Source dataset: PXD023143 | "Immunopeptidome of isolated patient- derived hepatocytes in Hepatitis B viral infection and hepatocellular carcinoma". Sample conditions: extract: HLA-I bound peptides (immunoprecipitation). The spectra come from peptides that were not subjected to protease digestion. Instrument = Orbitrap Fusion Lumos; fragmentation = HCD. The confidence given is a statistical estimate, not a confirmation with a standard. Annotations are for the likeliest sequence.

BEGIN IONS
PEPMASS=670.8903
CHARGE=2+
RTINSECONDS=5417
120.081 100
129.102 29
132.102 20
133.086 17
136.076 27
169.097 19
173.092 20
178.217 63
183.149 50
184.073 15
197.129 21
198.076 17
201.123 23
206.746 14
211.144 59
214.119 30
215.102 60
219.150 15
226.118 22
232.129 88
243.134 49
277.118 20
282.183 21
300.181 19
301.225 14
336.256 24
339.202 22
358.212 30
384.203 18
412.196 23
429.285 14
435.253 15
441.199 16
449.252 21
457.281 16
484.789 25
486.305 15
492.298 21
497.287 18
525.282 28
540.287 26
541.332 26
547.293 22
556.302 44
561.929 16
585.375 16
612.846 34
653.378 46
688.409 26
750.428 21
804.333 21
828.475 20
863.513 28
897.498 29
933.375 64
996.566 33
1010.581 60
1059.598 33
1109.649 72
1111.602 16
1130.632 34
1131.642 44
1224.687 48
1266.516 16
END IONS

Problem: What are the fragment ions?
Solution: 120.081 -> immonium F, 183.149 -> a2+, 211.144 -> b2+, 214.119 -> y2-H2O+, 215.102 -> y2-NH3+, 226.118 -> internal PAG, 232.129 -> y2+, 282.183 -> b3+, 339.202 -> b4+, 358.212 -> internal PLF, 412.196 -> internal PAGW, 457.281 -> internal PLFV, 486.305 -> internal KPLF, 497.287 -> a5+, 525.282 -> b5+, 653.378 -> b6+, 688.409 -> y6+, 750.428 -> b7+, 863.513 -> b8+, 1010.581 -> b9+, 1059.598 -> y9+, 1109.649 -> b10+, 1130.632 -> y10+, 1131.642 -> y10+ iso1

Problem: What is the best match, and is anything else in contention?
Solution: LPAGWKPLFVNV (confidence 0.98)

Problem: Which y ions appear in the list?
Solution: y2, y6, y9 and y10.

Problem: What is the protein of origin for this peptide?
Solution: Carbamoyl-phosphate synthase [ammonia], mitochondrial (CPS1, P31327), residues 345 to 356.

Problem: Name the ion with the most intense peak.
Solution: The peak at m/z 120.081 comes from immonium F, that is, the immonium ion of phenylalanine.

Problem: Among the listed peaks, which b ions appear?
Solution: b2, b3, b4, b5, b6, b7, b8, b9 and b10.